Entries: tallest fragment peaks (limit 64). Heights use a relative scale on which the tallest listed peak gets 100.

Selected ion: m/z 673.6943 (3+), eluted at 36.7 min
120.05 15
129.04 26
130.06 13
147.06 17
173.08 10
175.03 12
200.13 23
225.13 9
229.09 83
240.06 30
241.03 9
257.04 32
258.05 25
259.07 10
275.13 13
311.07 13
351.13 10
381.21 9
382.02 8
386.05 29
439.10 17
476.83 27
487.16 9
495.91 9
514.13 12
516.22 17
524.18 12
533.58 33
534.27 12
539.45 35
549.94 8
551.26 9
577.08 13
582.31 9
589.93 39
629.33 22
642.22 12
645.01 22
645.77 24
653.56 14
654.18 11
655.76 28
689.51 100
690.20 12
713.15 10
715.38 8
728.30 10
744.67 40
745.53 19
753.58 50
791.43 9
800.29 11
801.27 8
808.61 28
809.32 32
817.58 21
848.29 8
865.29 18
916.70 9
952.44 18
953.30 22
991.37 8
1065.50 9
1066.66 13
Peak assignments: 129.04: y1-H2O or b2++, 147.06: y1, 229.09: a2, 257.04: b2, 275.13: y2, 386.05: b3, 476.83: y8++, 514.13: b4, 516.22: y4, 533.58: y9++, 534.27: b9++, 589.93: y10++, 629.33: y5, 642.22: b5, 689.51: y12++, 713.15: b6, 728.30: y6, 753.58: y13++, 817.58: y14++, 952.44: y8, 1065.50: y9
Candidates:
* C(pyrocam)LEQQAQILSHVLQLQK, probability 0.70

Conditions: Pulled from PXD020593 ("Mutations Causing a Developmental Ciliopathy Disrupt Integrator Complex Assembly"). Species listed for the study: Drosophila melanogaster and Homo sapiens. The sample: strain: S2. The digestion used trypsin. Source instrument: Orbitrap Fusion. MS2 resolution: low (0.5 m/z tolerance).